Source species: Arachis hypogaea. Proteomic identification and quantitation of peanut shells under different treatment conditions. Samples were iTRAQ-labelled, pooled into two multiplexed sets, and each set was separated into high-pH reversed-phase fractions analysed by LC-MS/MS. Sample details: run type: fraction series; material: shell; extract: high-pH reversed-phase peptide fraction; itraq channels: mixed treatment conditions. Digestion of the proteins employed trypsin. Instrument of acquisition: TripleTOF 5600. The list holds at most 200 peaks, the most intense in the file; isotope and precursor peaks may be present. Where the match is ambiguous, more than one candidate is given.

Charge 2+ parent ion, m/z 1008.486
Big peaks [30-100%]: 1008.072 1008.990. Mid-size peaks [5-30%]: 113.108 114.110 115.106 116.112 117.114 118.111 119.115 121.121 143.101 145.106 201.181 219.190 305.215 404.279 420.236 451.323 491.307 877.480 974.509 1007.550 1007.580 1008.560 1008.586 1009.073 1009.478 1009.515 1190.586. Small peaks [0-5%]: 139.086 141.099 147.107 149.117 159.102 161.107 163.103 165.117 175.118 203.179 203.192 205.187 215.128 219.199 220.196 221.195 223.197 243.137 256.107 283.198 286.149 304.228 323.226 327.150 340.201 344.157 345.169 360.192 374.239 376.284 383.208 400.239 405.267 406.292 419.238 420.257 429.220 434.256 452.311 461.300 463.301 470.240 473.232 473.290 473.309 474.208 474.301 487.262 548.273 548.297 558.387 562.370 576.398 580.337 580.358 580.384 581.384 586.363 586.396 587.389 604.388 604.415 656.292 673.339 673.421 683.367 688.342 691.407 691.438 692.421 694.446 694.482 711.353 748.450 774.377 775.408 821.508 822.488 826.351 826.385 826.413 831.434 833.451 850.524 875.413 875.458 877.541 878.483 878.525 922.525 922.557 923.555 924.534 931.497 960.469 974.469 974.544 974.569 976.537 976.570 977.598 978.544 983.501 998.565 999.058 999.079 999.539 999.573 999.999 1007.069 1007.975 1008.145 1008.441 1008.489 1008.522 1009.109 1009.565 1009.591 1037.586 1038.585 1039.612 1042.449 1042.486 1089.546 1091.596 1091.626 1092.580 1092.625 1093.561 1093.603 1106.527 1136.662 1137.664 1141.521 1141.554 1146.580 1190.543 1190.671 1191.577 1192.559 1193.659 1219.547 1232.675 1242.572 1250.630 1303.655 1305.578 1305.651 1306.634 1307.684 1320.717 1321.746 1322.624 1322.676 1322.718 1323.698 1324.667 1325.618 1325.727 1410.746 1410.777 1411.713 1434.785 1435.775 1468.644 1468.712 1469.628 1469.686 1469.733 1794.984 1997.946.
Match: [iTRAQ8plex]-N[Deamidated]QYDTDVTTWSPAGR
Probability: 99%
Backbone bonds with an ion: 11 of 14
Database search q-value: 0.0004
Species: Arachis hypogaea
Neutral mass: 2014.957 Da
Residues whose order the peaks leave open: S11-G14
Interpreted peaks: 175.118 [y1] | 487.262 [y5] | 673.339 [y6] | 774.377 [y7] | 974.509 [y9] | 1089.546 [y10] | 1190.586 [y11] | 1305.578 [y12] | 1468.644 [y13] | 420.236 [b1] | 548.297 [b2] | 711.353 [b3] | 826.385 [b4] | 1042.449 [b6] | 1141.521 [b7] | 1242.572 [b8] | 286.149 [y3-NH3] | 383.208 [y4-NH3] | 470.240 [y5-NH3] | 429.220 [y8-H2O^2] | 1325.618 [b9-H2O] | 683.367 [a3] | 113.108 [reporter] | 114.110 [reporter] | 115.106 [reporter] | 116.112 [reporter] | 117.114 [reporter] | 118.111 [reporter] | 119.115 [reporter] | 121.121 [reporter]